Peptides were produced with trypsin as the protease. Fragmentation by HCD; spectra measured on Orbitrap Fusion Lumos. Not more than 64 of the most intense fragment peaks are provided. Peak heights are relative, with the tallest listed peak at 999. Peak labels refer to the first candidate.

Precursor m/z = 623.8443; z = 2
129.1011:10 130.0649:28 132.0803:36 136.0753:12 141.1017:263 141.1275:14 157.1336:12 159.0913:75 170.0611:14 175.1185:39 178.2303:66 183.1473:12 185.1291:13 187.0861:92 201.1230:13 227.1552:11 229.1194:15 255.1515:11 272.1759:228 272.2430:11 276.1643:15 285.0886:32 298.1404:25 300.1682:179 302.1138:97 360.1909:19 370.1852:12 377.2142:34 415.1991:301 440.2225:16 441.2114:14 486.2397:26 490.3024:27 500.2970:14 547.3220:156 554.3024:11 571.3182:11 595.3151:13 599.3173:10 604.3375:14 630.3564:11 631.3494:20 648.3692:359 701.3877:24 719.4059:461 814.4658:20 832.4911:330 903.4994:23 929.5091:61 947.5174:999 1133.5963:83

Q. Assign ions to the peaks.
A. 175.1185 is y1 +R; 276.1643 is y2 +T; 377.2142 is y3 +T; 490.3024 is y4 +L; 547.3220 is y5 +G; 648.3692 is y6 +T; 719.4059 is y7 +A; 832.4911 is y8 +L; 947.5174 is y9 +D; 1133.5963 is y10 +W; 300.1682 is b2 +LW; 415.1991 is b3 +D; 599.3173 is b5 +LA; 360.1909 is y3-NH3; 630.3564 is y6-H2O; 631.3494 is y6-NH3; 701.3877 is y7-H2O; 929.5091 is y9-H2O; 272.1759 is a2; 157.1336 is int LA-CO; 185.1291 is int LA; 201.1230 is int DL-CO; 229.1194 is int DL; 302.1138 is int WD; 159.0913 is imm W

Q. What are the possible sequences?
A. LWDLATGLTTR (99%)

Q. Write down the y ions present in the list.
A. y1, y2, y3, y4, y5, y6, y7, y8, y9 and y10.

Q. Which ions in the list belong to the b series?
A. b2, b3 and b5.